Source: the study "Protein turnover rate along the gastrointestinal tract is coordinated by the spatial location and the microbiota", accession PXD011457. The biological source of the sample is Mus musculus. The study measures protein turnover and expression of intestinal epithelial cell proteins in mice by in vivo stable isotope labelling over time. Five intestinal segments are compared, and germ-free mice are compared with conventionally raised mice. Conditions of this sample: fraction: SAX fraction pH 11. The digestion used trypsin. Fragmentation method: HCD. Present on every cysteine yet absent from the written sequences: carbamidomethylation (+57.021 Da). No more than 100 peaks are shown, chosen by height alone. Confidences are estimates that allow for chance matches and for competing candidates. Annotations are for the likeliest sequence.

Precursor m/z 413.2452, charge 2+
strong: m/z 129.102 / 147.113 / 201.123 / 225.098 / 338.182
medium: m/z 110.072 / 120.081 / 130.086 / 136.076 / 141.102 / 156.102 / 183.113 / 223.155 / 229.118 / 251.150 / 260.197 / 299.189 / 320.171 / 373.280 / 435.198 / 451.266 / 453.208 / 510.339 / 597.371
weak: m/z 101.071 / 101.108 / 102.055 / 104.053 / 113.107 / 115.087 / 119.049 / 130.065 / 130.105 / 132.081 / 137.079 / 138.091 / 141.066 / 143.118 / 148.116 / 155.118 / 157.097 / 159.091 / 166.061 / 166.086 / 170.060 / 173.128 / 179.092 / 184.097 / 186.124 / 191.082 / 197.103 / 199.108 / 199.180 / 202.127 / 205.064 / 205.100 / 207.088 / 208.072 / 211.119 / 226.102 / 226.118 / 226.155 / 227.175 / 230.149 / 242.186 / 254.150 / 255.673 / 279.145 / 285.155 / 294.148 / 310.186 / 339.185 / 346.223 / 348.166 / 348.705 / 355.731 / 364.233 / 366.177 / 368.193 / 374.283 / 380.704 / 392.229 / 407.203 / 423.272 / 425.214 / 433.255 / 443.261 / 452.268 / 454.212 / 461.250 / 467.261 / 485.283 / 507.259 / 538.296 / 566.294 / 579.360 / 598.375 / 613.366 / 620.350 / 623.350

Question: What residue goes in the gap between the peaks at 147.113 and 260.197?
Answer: It works out to 113.084, which fits leucine or isoleucine (L/I) (residue mass 113.084).

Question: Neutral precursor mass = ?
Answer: Mass (neutral) 824.476 Da, computed as (m/z − 1.00728) × 2.

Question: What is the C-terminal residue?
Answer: Residue: lysine (K).

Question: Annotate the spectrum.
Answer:
147.11	y1 +K
260.20	y2 +L
373.28	y3 +I
510.34	y4 +H
255.67	y4^2
597.37	y5 +S
299.19	y5^2
355.73	y6^2 +L
229.12	b2 +DL
453.21	b4 +SH
566.29	b5 +I
129.10	y1-18
130.09	y1-17
242.19	y2-18
579.36	y5-18
435.20	b4-18
201.12	a2
425.21	a4
538.30	a5
197.10	int. SH-28
199.18	int. IL-28
207.09	int. SH-18
223.16	int. HI-28
225.10	int. SH
227.18	int. IL
251.15	int. HI
320.17	int. LSH-18
338.18	int. LSH
364.23	int. HIL
451.27	int. LSHI
101.11	Imm-K
110.07	Imm-H
130.11	y1-18 isotope
148.12	y1 isotope
202.13	a2 isotope
226.10	int. SH isotope
339.19	int. LSH isotope
374.28	y3 isotope
452.27	int. LSHI isotope
454.21	b4 isotope
598.38	y5 isotope

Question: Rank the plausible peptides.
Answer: DLSHILK - very high

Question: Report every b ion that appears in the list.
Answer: b2, b4 and b5.

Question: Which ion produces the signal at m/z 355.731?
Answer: The ion at m/z 355.731 is y6^2, corresponding to the last 6 residues (LSHILK), charge 2+.

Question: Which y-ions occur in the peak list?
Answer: y1, y2, y3, y4, y5 and y6.

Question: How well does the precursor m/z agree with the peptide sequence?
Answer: A theoretical m/z of 413.2451 puts the error at +0.3 ppm.